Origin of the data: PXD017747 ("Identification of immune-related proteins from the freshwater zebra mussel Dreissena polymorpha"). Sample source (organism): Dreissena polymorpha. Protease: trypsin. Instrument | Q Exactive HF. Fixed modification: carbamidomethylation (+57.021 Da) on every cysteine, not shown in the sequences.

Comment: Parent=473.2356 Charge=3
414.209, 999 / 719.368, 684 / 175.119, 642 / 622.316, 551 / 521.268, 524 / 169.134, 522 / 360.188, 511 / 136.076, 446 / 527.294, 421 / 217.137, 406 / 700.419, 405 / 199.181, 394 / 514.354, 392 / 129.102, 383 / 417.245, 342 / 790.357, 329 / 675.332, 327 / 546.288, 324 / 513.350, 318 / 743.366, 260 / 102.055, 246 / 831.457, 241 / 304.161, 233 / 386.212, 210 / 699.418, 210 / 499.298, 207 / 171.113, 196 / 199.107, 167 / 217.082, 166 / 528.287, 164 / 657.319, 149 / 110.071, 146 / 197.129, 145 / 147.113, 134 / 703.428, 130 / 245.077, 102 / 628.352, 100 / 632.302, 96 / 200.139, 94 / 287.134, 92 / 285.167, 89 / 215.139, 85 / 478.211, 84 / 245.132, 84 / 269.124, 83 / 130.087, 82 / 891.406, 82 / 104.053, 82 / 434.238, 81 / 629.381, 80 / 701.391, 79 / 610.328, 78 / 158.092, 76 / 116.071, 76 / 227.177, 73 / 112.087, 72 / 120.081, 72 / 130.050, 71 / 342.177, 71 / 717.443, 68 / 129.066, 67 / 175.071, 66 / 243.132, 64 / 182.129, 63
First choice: RAGELTDEEIER (prob. 0.99)
Mods: none
Intensity explained: 36%
Measured neutral mass: 1416.685 Da
What each peak is: 414.21 b4, 175.12 y1, 527.29 b5, 417.25 y3, 790.36 y6, 675.33 y5, 546.29 y4, 743.37 b7, 102.06 imm. E, 304.16 y2, 386.21 a4, 499.30 a5, 657.32 y5-H2O, 287.13 y2-NH3, 285.17 b3, 891.41 y7, 610.33 b6-H2O, 158.09 y1-NH3, 112.09 imm. R-NH3